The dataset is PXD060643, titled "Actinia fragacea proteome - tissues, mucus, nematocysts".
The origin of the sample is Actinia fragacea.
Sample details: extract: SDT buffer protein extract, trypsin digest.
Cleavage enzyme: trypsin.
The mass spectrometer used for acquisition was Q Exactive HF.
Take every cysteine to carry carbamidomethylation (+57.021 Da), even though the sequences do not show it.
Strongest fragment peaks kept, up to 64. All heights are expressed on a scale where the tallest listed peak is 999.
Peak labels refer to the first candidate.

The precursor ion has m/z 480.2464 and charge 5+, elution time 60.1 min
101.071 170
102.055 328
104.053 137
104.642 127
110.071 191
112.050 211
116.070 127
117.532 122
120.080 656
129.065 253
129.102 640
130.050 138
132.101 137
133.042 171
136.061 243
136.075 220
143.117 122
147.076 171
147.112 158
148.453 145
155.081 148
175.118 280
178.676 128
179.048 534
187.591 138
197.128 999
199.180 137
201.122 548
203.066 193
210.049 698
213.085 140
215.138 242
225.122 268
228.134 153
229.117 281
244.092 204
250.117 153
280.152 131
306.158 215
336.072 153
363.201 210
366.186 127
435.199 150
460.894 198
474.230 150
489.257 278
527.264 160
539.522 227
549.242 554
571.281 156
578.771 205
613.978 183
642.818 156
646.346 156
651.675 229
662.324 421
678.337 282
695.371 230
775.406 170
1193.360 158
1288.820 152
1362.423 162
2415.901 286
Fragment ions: 549.242 is y4+; 662.324 is y5+; 102.055 is a1+; 678.337 is y11++; 175.118 is y1+; 225.122 is b2-H2O+; 215.138 is a2+; 651.675 is y16+++; 306.158 is y2+; 578.771 is y9++; 110.071 is immonium H; 613.978 is y15+++; 101.071 is immonium Q; 775.406 is y6+; 571.281 is y14+++; 642.818 is y10++; 435.199 is y3+; 104.053 is immonium M
Candidates:
1. EISDLKDQLAKDEHLLNEMR 99%
Elemental formula: C101H169N29O36S | Calculated mass: 2396.2006 Da | Error: -2.1 ppm | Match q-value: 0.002 | Source protein: Rootletin-like isoform X1 (LOC116290534, A0A6P8HCS5) | Measured neutral mass: 2396.196 Da